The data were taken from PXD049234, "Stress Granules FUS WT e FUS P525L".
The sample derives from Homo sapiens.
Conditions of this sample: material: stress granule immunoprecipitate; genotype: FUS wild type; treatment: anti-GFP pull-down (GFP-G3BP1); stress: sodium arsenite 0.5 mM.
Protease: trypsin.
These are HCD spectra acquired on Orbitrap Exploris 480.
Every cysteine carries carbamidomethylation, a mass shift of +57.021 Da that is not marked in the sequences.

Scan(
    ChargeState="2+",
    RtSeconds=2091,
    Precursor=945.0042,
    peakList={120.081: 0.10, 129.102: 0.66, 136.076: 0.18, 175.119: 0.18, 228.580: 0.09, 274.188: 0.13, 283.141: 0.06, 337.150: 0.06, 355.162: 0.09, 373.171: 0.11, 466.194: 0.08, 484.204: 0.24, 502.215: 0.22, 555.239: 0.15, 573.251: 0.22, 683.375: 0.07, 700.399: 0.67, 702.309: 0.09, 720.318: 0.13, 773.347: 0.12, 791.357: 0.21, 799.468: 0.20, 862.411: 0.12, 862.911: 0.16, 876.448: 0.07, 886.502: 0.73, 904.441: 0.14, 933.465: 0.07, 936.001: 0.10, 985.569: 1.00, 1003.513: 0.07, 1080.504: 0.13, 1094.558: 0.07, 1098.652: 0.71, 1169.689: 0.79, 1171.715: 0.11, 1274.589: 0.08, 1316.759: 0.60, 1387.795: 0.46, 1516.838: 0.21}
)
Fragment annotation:
175.119 y1 +R
274.188 y2 +V
700.399 y6
799.468 y7 +V
886.502 y8 +S
985.569 y9 +V
1098.652 y10 +I
1169.689 y11 +A
1316.759 y12 +F
1387.795 y13 +A
1516.838 y14 +E
373.171 b3 +EDK
502.215 b4 +E
573.251 b5 +A
720.318 b6 +F
791.357 b7 +A
904.441 b8 +I
1003.513 b9 +V
683.375 y6-NH3
355.162 b3-H2O
484.204 b4-H2O
555.239 b5-H2O
702.309 b6-H2O
773.347 b7-H2O
876.448 a8
936.001 precursor-H2O²⁺
120.081 Imm-F
Best hit: EDKEAFAIVSVPLSEVR (good, 95%)
Error: -0.2 ppm
Cleavages seen: 11 of 16
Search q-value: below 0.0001
From protein: Inositol 1,4,5-trisphosphate-gated calcium channel ITPR2 (ITPR2, Q14571)
Residues: 424-440
Neutral mass: 1887.994 Da
Order taken from the database: E1-K3, P12-E15